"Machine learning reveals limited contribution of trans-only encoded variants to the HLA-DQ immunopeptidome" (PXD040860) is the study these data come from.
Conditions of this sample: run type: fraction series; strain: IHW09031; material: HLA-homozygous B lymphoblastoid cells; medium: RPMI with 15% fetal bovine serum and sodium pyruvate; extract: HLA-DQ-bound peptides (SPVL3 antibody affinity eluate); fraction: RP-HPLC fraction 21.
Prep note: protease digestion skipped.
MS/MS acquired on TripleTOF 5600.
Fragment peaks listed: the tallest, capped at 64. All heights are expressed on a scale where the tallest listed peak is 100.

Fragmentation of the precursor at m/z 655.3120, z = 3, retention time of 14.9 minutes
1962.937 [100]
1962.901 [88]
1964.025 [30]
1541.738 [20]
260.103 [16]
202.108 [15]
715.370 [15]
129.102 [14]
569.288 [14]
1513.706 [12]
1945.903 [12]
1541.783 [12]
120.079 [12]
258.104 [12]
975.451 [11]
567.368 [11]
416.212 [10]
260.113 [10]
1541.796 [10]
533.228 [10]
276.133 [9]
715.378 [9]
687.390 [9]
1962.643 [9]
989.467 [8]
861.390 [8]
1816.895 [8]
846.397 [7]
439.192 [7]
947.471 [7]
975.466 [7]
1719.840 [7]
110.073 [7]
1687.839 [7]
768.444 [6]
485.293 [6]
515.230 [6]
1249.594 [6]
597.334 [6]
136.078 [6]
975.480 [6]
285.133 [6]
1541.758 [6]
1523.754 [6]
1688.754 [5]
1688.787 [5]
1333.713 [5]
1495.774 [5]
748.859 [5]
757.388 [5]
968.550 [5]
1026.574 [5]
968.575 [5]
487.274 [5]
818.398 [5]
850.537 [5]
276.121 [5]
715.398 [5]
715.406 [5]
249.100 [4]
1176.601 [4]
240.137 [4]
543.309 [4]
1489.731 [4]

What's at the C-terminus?
E = glutamate.

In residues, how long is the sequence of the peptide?
Its length is 15 residues.

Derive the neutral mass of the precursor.
Using (m/z − 1.00728) × 3, the mass is 1962.914 Da.

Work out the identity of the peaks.
mz,ion
1541.738,b12
260.103,b2
715.370,b5
120.079,immonium F
258.104,y2-H2O
975.451,b7
416.212,b3
989.467,y8
861.390,y7
1816.895,b14
846.397,b6
439.192,int(TAEH)
947.471,a7
110.073,immonium H
1687.839,y13-NH3
1249.594,y10
1523.754,b12-H2O
1688.787,b13
276.121,y2

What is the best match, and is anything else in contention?
MQRWIMEKTAEHFQE
Reliability: firm, 99%

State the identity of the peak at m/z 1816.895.
The ion observed at m/z 1816.895 is b14. It represents the first 14 residues (MQRWIMEKTAEHFQ), charge 1+.

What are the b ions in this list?
b2, b3, b5, b6, b7, b12, b13 and b14.

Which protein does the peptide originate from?
45 kDa calcium-binding protein (SDF4, Q9BRK5), residues 123 to 137.